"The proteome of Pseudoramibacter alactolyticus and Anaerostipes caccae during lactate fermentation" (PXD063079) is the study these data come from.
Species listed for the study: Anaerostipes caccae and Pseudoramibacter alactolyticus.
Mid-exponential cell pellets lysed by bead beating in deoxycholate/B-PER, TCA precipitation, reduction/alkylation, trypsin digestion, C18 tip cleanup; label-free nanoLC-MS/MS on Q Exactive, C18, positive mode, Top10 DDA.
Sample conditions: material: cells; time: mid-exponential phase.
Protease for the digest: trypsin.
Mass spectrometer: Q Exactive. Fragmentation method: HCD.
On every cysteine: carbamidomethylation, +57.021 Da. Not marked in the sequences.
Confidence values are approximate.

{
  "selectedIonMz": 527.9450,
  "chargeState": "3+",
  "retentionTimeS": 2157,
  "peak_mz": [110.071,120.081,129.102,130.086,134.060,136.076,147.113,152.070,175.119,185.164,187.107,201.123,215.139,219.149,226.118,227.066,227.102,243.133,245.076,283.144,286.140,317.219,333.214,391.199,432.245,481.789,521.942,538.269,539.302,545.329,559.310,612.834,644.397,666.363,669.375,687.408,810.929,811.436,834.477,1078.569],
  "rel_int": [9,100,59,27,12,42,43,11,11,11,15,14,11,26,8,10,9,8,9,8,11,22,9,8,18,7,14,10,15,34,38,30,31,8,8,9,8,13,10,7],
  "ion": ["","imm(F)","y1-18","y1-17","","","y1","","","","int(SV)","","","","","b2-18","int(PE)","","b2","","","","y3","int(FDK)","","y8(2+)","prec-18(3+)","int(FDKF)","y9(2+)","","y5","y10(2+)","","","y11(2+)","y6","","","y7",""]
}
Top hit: EDIFDKFKPESVK
Confidence: 0.99
Formula: C73H112N16O23
Calculated monoisotopic mass: 1580.8086 Da
Intensity explained: 57%
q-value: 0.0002
Source protein: Pyruvate:ferredoxin oxidoreductase (nifJ, B0MBA7)
Location: 790-802
Taxon: Anaerostipes caccae
Order taken from the database: E1-D2, P9-E10, S11-V12